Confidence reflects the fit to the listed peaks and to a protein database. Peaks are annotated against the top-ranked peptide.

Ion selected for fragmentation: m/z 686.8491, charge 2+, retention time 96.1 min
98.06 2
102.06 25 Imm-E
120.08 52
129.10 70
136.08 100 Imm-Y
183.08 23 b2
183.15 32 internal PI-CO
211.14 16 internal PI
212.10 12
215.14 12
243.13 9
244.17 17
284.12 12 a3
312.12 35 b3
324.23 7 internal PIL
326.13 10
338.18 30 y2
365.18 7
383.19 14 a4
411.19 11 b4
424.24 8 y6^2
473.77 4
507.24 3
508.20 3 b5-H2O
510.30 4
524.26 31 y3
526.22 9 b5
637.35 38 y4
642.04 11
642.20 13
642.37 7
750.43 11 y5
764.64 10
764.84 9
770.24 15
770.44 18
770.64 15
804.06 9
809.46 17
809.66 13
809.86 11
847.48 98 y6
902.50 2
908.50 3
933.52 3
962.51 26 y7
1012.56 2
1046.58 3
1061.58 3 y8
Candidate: (pyro)-QAEVDPILWYR (0.99)
Calculated monoisotopic mass: 1371.6823 Da
Precursor mass error: +1.0 ppm
Explained intensity: 60%
Backbone bonds with an ion: 8 of 10
Precursor neutral mass: 1371.684 Da

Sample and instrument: The sample is from Mus musculus. Protease used: trypsin. Instrument: Q Exactive HF-X (fragmentation by HCD).